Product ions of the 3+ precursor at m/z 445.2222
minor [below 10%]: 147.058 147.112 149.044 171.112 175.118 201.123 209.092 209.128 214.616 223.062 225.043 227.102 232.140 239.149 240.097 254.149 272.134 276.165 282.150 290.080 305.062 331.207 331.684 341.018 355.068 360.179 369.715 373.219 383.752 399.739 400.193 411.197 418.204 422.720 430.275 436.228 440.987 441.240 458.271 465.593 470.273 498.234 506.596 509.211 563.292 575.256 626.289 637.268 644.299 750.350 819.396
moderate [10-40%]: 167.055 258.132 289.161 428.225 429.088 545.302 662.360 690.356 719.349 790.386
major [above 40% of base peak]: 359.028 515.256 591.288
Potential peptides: {"[+57.0215]-VRDYVEPENR": "50%", "VRD[+57.0215]YVEPENR": "25%"}
Precursor neutral mass: 1332.645 Da
Identified fragments for the leading candidate:
ion	m/z
y1	175.118
y2	289.161
y3	418.204
y4	515.256
y4(2+)	258.132
y5	644.299
b3	428.225
b3(2+)	214.616
b4	591.288
b5	690.356
b6	819.396
y2-NH3	272.134
y3-H2O	400.193
y4-NH3	498.234
y5-H2O	626.289
b3-NH3	411.197
a4	563.292
a5	662.360
internal EP-H2O	209.092
internal EP	227.102

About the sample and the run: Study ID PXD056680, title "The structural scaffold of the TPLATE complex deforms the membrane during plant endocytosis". The biological source of the sample is Arabidopsis thaliana. The proteins underwent trypsin digestion.